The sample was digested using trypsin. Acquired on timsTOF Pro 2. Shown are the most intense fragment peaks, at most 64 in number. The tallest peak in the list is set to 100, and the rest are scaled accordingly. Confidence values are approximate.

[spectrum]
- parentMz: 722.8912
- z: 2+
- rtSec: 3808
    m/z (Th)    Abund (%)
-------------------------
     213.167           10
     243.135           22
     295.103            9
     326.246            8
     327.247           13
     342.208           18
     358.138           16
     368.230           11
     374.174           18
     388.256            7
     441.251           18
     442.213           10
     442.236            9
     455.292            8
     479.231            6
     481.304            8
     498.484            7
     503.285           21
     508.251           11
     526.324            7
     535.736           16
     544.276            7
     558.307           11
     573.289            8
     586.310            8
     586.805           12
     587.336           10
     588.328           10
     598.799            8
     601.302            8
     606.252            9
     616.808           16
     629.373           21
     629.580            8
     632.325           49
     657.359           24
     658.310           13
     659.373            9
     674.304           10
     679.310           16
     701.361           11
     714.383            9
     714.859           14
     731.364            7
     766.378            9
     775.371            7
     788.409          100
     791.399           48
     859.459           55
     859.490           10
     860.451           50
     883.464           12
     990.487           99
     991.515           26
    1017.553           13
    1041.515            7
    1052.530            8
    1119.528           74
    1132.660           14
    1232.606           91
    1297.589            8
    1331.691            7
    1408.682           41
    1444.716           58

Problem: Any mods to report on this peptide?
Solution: Yes, modified as follows: deamidation on N10.

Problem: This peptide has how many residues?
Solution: Residue count: 14.

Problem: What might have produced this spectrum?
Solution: IVLEMAGVEN[+0.9840]ALGK (confident)

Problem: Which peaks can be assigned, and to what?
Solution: [(388.256, "y(4)+"), (503.285, "y(5)+"), (632.325, "y(6)+"), (788.409, "y(8)+"), (859.459, "y(9)+"), (990.487, "y(10)+"), (1119.528, "y(11)+"), (1232.606, "y(12)+"), (616.808, "y(12)++"), (1331.691, "y(13)+"), (326.246, "b(3)+"), (455.292, "b(4)+"), (657.359, "b(6)+"), (714.383, "b(7)+"), (243.135, "int. LE"), (374.174, "int. LEM")]

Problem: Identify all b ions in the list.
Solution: b3, b4, b6 and b7.